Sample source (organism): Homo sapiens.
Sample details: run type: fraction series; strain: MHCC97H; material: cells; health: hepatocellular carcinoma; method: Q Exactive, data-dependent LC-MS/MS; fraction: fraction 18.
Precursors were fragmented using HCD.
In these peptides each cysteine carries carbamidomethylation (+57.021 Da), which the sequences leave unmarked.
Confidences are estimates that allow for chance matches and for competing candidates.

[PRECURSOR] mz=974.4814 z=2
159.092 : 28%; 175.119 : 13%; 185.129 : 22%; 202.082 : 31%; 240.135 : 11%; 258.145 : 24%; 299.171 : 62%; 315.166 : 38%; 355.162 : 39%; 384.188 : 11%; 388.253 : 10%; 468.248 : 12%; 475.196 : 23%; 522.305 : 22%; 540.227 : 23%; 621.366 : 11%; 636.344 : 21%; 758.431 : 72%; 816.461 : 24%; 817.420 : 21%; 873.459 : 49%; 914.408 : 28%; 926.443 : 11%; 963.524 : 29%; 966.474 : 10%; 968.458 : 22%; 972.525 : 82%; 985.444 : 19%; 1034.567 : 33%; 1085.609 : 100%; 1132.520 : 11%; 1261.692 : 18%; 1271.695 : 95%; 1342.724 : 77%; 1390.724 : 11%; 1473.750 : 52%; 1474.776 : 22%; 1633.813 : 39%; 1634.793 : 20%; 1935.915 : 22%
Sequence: NSLCMAWLVDHVYAIR
Match probability: 99%
Modified residues: only the fixed ones
Calculated mass: 1946.9495 Da
Mass error: -0.6 ppm
Share of listed intensity explained: 61%
Neutral mass: 1946.948 Da
Fragment assignments: y(1) = 175.119 | y(4) = 522.305 | y(5) = 621.366 | y(6) = 758.431 | y(7) = 873.459 | y(8) = 972.525 | y(9) = 1085.609 | y(10) = 1271.695 | y(10)^2+ = 636.344 | y(11) = 1342.724 | y(12) = 1473.750 | y(13) = 1633.813 | b(2) = 202.082 | b(3) = 315.166 | b(4) = 475.196 | int. AI = 185.129 | imm(W) = 159.092